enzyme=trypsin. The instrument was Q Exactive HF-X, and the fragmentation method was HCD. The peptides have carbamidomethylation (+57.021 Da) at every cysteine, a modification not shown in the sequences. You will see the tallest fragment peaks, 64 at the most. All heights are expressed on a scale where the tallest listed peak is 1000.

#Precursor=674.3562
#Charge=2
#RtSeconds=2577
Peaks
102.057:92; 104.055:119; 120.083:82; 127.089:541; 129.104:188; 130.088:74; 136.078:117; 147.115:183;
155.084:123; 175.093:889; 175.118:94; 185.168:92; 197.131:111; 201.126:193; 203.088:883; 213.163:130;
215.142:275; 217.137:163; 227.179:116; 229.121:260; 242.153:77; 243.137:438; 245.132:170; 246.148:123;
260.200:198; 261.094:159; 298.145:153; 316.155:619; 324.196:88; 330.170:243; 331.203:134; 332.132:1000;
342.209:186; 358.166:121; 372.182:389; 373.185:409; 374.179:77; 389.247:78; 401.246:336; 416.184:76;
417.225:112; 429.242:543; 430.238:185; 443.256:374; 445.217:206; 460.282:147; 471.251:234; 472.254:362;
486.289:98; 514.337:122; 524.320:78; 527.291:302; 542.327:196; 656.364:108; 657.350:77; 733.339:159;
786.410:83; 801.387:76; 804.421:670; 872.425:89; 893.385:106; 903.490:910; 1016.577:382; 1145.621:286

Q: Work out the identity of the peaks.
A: 147.115 = y1 +K, 260.200 = y2 +L, 389.247 = y3 +E, 460.282 = y4 +A, 804.421 = y7 +ESQ, 903.490 = y8 +V, 1016.577 = y9 +I, 1145.621 = y10 +E, 203.088 = b2 +AM, 332.132 = b3 +E, 445.217 = b4 +I, 129.104 = y1-H2O, 130.088 = y1-NH3, 443.256 = y4-NH3, 786.410 = y7-H2O, 175.093 = a2, 417.225 = a4, 185.168 = internal IV-CO, 201.126 = internal VE-CO, 213.163 = internal IV, 215.142 = internal EI-CO, 229.121 = internal VE, 243.137 = internal EI, 261.094 = internal ME, 298.145 = internal VES-H2O, 316.155 = internal VES, 324.196 = internal EIV-H2O, 342.209 = internal EIV, 374.179 = internal MEI, 416.184 = internal ESQA, 429.242 = internal IVES, 471.251 = internal EIVE, 102.057 = E immonium, 104.055 = M immonium

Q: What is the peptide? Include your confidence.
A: AMEIVESQAELK
Estimated probability: 0.99

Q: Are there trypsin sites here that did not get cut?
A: No missed cleavages.

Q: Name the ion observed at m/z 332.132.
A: m/z 332.132 is identified as b3, representing the first 3 residues (AME), charge 1+.

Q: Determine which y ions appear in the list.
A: y1, y2, y3, y4, y7, y8, y9 and y10.

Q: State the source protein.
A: Carbamoyl phosphate synthase large chain (pyrAB, A0A2X0QH14, Brochothrix thermosphacta), residues 716 to 727 (not unique: other genes encoding it, 1).